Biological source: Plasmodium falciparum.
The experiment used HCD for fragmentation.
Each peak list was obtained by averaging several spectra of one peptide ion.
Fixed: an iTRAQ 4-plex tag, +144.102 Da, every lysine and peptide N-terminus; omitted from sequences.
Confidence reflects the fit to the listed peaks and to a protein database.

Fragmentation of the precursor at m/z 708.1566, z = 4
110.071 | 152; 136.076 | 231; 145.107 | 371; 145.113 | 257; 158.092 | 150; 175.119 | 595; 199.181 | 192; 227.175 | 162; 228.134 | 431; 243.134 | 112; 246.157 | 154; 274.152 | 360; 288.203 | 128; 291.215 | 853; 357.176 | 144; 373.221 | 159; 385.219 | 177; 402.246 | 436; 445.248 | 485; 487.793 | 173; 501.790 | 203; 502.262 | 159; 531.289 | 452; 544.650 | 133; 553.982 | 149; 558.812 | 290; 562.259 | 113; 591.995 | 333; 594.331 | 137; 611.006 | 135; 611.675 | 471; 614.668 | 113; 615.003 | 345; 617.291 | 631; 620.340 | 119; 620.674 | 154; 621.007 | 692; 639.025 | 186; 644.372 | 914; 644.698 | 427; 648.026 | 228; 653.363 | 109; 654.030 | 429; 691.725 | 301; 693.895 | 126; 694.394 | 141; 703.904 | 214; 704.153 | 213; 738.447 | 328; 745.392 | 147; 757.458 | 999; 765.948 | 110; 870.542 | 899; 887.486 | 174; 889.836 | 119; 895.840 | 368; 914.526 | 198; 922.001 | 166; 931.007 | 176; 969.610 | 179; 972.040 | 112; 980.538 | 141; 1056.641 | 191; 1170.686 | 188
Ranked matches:
#1 EVEDKINAAKENSVILLENLR, 99%
Modifications: only the fixed ones | Formula: C115[13C]9H213N32[15N]3O39 | Backbone bonds with an ion: 19 of 20 | From protein: Phosphoglycerate kinase (PGK, P27362) | Organism: Plasmodium falciparum | Residues the ladder does not order: A9-K10
What each peak is:
- 145.107: whole tag
- 158.092: y1-NH3+
- 175.119: y1+
- 199.181: int(IL-CO)
- 227.175: int(IL)
- 228.134: int(IN)
- 243.134: int(LE)
- 246.157: a1+
- 274.152: b1+
- 288.203: y2+
- 357.176: int(LEN)
- 373.221: b2+
- 385.219: y3-NH3+
- 402.246: y3+
- 445.248: b5++
- 501.790: b6++
- 502.262: b3+
- 531.289: y4+
- 553.982: b11+++
- 558.812: b7++
- 591.995: b12+++
- 594.331: b8++
- 617.291: b4+
- 621.007: b13+++
- 644.372: y5+
- 654.030: b14+++
- 691.725: b15+++
- 703.904: precursor-NH3++++
- 704.153: precursor-NH3++++ 13C
- 738.447: y17+++
- 757.458: y6+
- 765.948: b10++
- 870.542: y7+
- 887.486: b12++
- 914.526: y15++
- 922.001: b13-H2O++
- 931.007: b13++
- 969.610: y8+
- 980.538: b14++
- 1056.641: y9+
- 1170.686: y10+